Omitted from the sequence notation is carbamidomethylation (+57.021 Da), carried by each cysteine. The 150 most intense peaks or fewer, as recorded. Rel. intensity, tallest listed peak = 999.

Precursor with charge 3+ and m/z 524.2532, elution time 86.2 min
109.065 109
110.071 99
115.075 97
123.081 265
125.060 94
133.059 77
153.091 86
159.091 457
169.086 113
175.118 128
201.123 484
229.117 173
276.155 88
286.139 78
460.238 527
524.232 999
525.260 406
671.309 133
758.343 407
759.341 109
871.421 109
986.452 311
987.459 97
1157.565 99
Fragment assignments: 175.118 y1, 671.309 y5, 758.343 y6, 871.421 y7, 986.452 y8, 229.117 b2, 201.123 a2, 286.139 int GID, 110.071 immonium H, 159.091 immonium W, 759.341 y6 isotope, 987.459 y8 isotope
Best hit: VEWGIDLSTEHER (firm, 99%)
Modified residues: none
Chemical formula: C68H103N19O24
Calculated mass: 1569.7423 Da
Matched intensity: 47%
Bonds covered: 6 of 12
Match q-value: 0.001
Protein match: asparagine--tRNA ligase (CHLRE_03g193800v5, A0A2K3DYJ4)
Observed mass: 1569.738 Da
Order taken from the database: V1-E2, W3-I5, T9-E12

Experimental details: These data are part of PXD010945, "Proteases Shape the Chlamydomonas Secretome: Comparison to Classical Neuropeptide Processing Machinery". The sample is from Chlamydomonas reinhardtii. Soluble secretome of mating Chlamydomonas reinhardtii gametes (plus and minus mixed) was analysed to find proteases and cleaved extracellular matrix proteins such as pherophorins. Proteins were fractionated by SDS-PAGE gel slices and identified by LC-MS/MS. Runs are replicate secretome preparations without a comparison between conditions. Sample conditions: material: soluble secretome of mating gametes; extract: SDS-PAGE gel slice, tryptic digest. The proteins underwent trypsin digestion. Mass spectrometer: Orbitrap Fusion.